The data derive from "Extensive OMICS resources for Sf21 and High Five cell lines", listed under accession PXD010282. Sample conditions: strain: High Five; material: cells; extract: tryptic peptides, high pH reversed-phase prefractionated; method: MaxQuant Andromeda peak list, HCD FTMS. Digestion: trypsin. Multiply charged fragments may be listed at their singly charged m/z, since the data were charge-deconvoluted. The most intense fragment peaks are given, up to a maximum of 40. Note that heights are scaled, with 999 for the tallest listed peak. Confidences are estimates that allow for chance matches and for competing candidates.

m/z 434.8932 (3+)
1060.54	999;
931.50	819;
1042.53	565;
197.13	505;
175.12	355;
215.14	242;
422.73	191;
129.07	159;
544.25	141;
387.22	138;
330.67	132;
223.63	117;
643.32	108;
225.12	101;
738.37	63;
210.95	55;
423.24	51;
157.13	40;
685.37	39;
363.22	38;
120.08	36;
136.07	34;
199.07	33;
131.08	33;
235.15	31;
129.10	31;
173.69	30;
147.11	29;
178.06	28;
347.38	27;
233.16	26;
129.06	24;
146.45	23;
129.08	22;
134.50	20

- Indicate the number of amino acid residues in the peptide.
  The peptide has 11 residues.

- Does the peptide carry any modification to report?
  Negative.

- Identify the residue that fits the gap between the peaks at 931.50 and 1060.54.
  The residue mass of glutamate (E) is 129.04, which matches the gap of 129.04.

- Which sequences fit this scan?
  EIESALVDRDR - very high

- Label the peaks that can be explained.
  y9 (1060.54); y8 (931.50); y9-18 (1042.53); y1 (175.12); a2 (215.14); y7(2+) (422.73); y4-17 (544.25); y6(2+) (387.22); y5(2+) (330.67); y3(2+) (223.63); b2-18 (225.12)

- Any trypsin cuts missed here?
  1, on the C-terminal side of R9.

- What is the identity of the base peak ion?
  You are looking at y9 at m/z 1060.54, which corresponds to the last 9 residues (ESALVDRDR), charge 1+.

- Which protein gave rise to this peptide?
  Disks large homolog 5 isoform X1 (LOC118271678, A0A9R0ET45, Spodoptera frugiperda), residues 331 to 341 (shared; other genes: 2).

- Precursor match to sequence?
  Error in ppm: +0.2 (calculated m/z 434.8931).